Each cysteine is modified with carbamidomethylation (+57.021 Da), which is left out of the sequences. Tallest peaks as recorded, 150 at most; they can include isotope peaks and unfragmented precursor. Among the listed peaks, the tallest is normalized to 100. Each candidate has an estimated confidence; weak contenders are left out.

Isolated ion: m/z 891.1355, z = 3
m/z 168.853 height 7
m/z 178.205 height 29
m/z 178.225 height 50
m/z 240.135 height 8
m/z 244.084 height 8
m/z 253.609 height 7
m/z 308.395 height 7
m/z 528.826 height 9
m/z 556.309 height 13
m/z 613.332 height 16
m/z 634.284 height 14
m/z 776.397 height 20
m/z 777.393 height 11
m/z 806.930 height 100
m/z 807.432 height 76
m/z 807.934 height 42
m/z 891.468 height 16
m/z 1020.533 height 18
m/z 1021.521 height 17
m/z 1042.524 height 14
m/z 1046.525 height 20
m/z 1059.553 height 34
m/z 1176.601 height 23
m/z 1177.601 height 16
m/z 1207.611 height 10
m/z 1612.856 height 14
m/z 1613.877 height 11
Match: EKFENLGIQPPK[GG]GVLMYGPPGTGK
Chance of being right: 0.90
Mods: a diglycine remnant of ubiquitin on K12
Formula: C121H191N31O35S
Cleavages seen: 6 of 23
Marked peaks: {"240.135": "b(2)-H2O", "556.309": "y(6)", "613.332": "y(7)", "776.397": "y(8)", "777.393": "y(8) isotope", "806.930": "y(15)^2", "807.432": "y(15)^2 isotope", "807.934": "y(15)^2 2nd isotope", "1020.533": "y(10)", "1021.521": "b(17)-NH3^2", "1042.524": "b(9)-NH3", "1059.553": "b(9)", "1176.601": "y(12)", "1177.601": "y(12) isotope", "1612.856": "y(15)"}

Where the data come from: Sample species: Homo sapiens. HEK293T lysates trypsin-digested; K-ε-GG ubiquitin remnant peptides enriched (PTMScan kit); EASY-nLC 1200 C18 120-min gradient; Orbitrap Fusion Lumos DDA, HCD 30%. The sample: strain: HEK293T; material: cells; genotype: mysterin RING finger mutant (H4014N) overexpression; extract: K-ε-GG ubiquitin remnant peptide enrichment. Protease for the digest: trypsin. Data were collected with HCD fragmentation on Orbitrap Fusion Lumos.